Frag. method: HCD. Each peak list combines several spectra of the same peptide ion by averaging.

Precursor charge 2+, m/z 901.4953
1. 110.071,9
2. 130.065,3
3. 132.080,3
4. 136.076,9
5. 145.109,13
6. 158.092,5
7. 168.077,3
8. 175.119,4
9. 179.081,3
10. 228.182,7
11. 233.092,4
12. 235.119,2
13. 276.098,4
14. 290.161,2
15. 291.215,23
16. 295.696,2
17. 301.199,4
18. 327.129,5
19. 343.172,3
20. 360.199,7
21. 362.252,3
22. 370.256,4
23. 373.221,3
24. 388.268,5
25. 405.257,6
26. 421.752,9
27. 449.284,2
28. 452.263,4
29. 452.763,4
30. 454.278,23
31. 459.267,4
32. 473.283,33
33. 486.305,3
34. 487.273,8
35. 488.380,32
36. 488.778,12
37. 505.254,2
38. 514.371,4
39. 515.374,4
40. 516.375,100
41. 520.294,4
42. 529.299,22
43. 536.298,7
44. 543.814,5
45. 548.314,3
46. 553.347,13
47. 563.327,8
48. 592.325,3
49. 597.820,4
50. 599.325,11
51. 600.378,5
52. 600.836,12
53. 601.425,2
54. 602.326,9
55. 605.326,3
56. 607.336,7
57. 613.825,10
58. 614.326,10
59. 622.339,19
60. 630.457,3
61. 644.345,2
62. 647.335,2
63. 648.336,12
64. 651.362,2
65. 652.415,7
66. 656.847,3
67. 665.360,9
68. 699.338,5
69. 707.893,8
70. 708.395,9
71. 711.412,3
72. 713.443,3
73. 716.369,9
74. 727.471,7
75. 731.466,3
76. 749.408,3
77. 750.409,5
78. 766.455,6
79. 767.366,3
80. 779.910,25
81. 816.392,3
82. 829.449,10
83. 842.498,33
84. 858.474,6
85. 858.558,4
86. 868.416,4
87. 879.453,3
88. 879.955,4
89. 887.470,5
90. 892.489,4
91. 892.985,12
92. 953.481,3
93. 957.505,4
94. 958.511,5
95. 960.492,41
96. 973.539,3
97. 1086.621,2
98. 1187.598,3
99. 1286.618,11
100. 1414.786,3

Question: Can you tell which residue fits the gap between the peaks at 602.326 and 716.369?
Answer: The residue matching the gap of 114.043 is asparagine (N), residue mass 114.043.

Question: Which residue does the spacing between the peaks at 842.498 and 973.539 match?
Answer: Spacing 131.041 -> methionine (M), residue mass 131.040.

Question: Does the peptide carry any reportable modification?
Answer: Yes, an iTRAQ 4-plex tag on the N-terminus and an iTRAQ 4-plex tag on K2.

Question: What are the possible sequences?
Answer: [iTRAQ4plex]-VK[iTRAQ4plex]PNDMLNELQGR
Assignment confidence: confident, 99%

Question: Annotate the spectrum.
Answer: y1 175.119 | y3 360.199 | y4 473.283 | y5 602.326 | y6 716.369 | y7 829.449 | y8 960.492 | y11 1286.618 | y12^2 779.910 | b2 516.375 | b4 727.471 | b5 842.498 | b6 973.539 | b6^2 487.273 | b7 1086.621 | b7^2 543.814 | b8^2 600.836 | b9^2 665.360 | y1-NH3 158.092 | y3-NH3 343.172 | y6-NH3 699.338 | b8-NH3^2 592.325 | b9-NH3^2 656.847 | a2 488.380 | p-H2O^2 892.489 | p-NH3^2 892.985 | internal-PND 327.129 | internal-K[iTRAQ4plex]P 370.256 | internal-K[iTRAQ4plex]PND 599.325 | intact tag 145.109